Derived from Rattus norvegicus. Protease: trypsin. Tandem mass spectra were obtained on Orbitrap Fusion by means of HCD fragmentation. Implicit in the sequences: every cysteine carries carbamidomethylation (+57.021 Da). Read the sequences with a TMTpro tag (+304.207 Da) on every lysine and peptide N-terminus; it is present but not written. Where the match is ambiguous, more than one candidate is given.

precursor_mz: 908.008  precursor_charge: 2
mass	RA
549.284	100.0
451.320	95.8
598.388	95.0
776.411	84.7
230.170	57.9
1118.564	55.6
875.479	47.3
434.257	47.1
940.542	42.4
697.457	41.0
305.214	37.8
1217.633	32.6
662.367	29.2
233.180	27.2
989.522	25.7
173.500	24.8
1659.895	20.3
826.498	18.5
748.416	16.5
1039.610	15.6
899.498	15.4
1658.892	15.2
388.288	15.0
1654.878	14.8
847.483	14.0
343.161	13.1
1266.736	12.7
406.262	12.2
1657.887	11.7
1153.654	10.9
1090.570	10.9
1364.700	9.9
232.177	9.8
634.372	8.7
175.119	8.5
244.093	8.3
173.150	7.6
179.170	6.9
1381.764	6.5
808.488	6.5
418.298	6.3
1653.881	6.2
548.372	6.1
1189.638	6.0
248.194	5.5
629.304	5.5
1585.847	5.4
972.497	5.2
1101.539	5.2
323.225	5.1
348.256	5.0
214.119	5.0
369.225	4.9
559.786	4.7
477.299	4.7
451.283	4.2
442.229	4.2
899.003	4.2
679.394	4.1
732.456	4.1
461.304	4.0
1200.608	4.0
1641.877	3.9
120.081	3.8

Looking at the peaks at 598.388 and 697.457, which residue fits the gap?
Taking the difference yields 99.069, in agreement with valine (V), residue mass 99.068.

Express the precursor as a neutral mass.
1814.001 Da [(m/z − 1.00728) × 2].

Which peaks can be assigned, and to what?
- 451.320: y1
- 598.388: y2
- 697.457: y3
- 826.498: y4
- 940.542: y5
- 1039.610: y6
- 1153.654: y7
- 1266.736: y8
- 1381.764: y9
- 434.257: b1
- 549.284: b2
- 662.367: b3
- 776.411: b4
- 875.479: b5
- 989.522: b6
- 1118.564: b7
- 1217.633: b8
- 1364.700: b9
- 808.488: y4-H2O
- 972.497: b6-NH3
- 1101.539: b7-NH3
- 1200.608: b8-NH3
- 406.262: a1
- 634.372: a3
- 748.416: a4
- 847.483: a5
- 1090.570: a7
- 1189.638: a8
- 899.003: precursor-H2O^2+
- 899.498: precursor-NH3^2+
- 214.119: internal NV
- 244.093: internal NE
- 343.161: internal DLN
- 442.229: internal DLNV
- 120.081: Imm-F
- 305.214: whole tag

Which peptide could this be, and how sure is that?
EDLNVNEVFK (0.99)

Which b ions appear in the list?
b1, b2, b3, b4, b5, b6, b7, b8 and b9.

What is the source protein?
Ras-related protein Rab-23 (Rab23, D3ZRM5), residues 154 to 163.

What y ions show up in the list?
y1, y2, y3, y4, y5, y6, y7, y8 and y9.